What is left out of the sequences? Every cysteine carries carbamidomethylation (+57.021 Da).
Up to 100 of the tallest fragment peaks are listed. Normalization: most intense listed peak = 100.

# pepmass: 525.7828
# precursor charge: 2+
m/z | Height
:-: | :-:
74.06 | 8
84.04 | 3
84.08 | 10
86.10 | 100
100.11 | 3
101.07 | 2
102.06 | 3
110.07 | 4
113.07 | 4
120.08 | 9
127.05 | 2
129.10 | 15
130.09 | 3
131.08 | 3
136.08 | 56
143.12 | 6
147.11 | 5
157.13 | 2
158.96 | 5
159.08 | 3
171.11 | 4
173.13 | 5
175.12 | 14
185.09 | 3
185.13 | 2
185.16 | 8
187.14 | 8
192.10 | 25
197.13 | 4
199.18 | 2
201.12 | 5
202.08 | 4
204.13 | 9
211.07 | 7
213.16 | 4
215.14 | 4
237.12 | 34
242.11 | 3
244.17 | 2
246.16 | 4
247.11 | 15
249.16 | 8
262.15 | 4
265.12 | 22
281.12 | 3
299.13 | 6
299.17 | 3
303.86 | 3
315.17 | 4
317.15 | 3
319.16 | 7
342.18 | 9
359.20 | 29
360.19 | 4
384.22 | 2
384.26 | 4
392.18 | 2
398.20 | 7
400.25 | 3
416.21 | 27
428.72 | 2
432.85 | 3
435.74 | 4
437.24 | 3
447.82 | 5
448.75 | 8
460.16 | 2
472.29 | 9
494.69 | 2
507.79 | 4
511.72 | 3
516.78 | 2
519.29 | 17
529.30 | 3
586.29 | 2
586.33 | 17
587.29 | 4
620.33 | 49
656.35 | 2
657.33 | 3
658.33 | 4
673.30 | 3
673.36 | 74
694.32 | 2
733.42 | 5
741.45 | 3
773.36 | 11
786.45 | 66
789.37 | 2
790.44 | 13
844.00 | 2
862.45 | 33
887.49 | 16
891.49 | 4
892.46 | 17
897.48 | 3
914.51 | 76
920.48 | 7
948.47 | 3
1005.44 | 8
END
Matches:
1. YTISNIPSR | very high
PTMs: none | Formula: C46H75N13O15 | Precursor error: +0.5 ppm | Intensity explained: 52% | Bonds covered: 8 of 8 | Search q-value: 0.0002 | Protein's organism: Candidatus Nitrosocaldus | Order taken from the database: none
Peak assignments: 74.06: imm. T, 86.10: imm. L/I, 136.08: imm. Y, 173.13: internal IS-CO, 175.12: y1, 185.09: internal PS, 187.14: internal TI-CO, 197.13: internal TI-H2O, 201.12: internal IS, 202.08: internal SN, 215.14: internal TI, 237.12: a2, 247.11: b2-H2O, 262.15: y2, 265.12: b2, 315.17: internal ISN, 342.18: y3-NH3, 359.20: y3, 360.19: b3-H2O, 416.21: internal TISN, 435.74: y8-NH3 2+, 472.29: y4, 516.78: p-H2O 2+, 586.33: y5, 673.36: y6, 786.45: y7, 887.49: y8

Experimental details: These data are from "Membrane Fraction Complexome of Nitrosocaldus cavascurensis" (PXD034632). Sample source (organism): Candidatus Nitrosocaldus cavascurensis. The enzyme used for digestion was trypsin. Data were collected on Q Exactive HF. Multiply charged fragments may be listed at their singly charged m/z, since the data were charge-deconvoluted.